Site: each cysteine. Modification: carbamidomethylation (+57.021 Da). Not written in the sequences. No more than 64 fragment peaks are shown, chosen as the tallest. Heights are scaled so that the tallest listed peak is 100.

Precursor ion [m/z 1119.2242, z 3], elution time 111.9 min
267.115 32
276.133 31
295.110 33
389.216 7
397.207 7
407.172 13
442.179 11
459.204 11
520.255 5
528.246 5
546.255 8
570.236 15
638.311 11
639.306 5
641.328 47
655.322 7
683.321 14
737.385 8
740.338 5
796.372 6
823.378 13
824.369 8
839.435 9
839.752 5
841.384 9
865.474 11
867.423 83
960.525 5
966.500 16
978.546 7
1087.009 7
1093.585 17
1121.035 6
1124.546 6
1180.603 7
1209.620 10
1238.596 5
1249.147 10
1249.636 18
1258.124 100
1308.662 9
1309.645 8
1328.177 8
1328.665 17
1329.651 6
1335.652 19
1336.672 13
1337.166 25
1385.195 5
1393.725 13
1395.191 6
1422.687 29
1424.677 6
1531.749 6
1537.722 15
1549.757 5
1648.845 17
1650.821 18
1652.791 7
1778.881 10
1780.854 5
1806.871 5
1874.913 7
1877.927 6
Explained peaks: 397.207 [y3 +SYK], 641.328 [y5 +PF], 867.423 [y7 +PE], 966.500 [y8 +V], 1124.546 [y10 +GT], 1238.596 [y11 +N], 1335.652 [y12 +P], 1422.687 [y13 +S], 1537.722 [y14 +D], 1650.821 [y15 +I], 1778.881 [y16 +K], 1877.927 [y17 +V], 1209.620 [y22 2+], 1258.124 [y23 2+ +P], 1308.662 [y24 2+ +T], 1337.166 [y25 2+ +G], 1393.725 [y26 2+ +L], 295.110 [b2 +YM], 442.179 [b3 +F], 570.236 [b4 +Q], 683.321 [b5 +L], 740.338 [b6 +G], 841.384 [b7 +T], 1249.147 [y23-H2O 2+], 1249.636 [y23-NH3 2+], 1328.177 [y25-H2O 2+], 1328.665 [y25-NH3 2+], 1385.195 [y26-NH3 2+], 823.378 [b7-H2O], 824.369 [b7-NH3], 267.115 [a2], 655.322 [a5], 276.133 [internal-FQ], 389.216 [internal-FQL], 407.172 [internal-MFQ], 520.255 [internal-MFQL], 638.311 [internal-PPSINE]
Best candidate: YMFQLGTPPSINEVKIDSPNGTVPEPFSYK
Chance of being right: 0.99
Close rivals: none found
Mods: none
Explained intensity: 77%
Cleavages seen: 19 of 29
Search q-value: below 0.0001
Protein match: OxdC1 (BATR1942_09125, A0ABM5LXZ9)
Position in protein: 206-235
Taxon: Bacillus atrophaeus
Neutral mass: 3354.651 Da

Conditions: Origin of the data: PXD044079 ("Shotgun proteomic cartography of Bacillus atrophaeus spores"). Sample origin: Bacillus atrophaeus ATCC 9372. Sample details: strain: ATCC 9372; material: spores; extract: SDS-PAGE single band, trypsin digest. Cleaved with trypsin. Acquired on Q Exactive HF.